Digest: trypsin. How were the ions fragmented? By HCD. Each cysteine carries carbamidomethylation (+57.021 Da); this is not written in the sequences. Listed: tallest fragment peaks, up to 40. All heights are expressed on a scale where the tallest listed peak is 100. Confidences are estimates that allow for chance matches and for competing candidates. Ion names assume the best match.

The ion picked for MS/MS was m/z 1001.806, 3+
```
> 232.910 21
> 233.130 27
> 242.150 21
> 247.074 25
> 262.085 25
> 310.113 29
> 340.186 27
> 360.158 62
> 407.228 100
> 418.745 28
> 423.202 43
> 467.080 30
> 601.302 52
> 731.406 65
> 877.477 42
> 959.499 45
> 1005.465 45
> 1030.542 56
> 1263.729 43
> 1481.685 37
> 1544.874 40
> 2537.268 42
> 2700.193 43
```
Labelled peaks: 407.228: y3; 731.406: y6; 959.499: y8; 1030.542: y9; 310.113: b3; 423.202: b4; 1005.465: b9; 1481.685: b13; 601.302: b11-H2O²⁺; 340.186: internal IPE
Ranking: {"N[Deamidated]HGIPEENIITMMYDDVANNPLNPYK": 0.85}
Formula: C131H199N33O44S2; Intensity explained: 53%; Order not fixed by the main ion series: N1-G3, P5-I9, I10-M13, Y14-V17, P21-N23, P24-K26